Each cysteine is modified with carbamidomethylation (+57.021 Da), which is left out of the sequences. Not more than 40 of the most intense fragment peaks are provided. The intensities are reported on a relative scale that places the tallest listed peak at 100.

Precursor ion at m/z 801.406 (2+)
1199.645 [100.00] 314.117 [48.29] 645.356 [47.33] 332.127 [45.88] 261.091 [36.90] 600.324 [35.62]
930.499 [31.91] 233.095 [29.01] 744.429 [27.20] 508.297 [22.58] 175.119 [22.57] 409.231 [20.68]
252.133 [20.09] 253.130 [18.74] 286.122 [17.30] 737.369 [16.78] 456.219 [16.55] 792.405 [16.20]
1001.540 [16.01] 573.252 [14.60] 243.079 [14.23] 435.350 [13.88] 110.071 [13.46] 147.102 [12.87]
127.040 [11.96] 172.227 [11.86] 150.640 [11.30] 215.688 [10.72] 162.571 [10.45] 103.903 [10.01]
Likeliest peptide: EMAAPTAWVHVRPH
Probability correct: 0.99
PTMs: none | Elemental formula: C72H108N22O18S | Monoisotopic mass: 1600.7933 Da | Share of listed intensity explained: 72% | Bond coverage: 10 of 13 | Neutral mass: 1600.797 Da | Order not fixed by the main ion series: E1-M2, P5-T6, P13-H14
Annotation:
- immonium H, 110.071
- a2, 233.095
- b2-H2O, 243.079
- y2, 253.130
- b2, 261.091
- b3-H2O, 314.117
- b3, 332.127
- y3, 409.231
- y4, 508.297
- y10(2+), 600.324
- y5, 645.356
- y6, 744.429
- parent-H2O(2+), 792.405
- y7, 930.499
- y8, 1001.540
- y10, 1199.645

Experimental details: The sample was obtained from Chlamydomonas reinhardtii. The sample: strain: 21gr (CC-1690, mt+); genotype: wild type; material: cilia. The digestion used trypsin. Mass spectrometer Q Exactive HF, fragmentation HCD.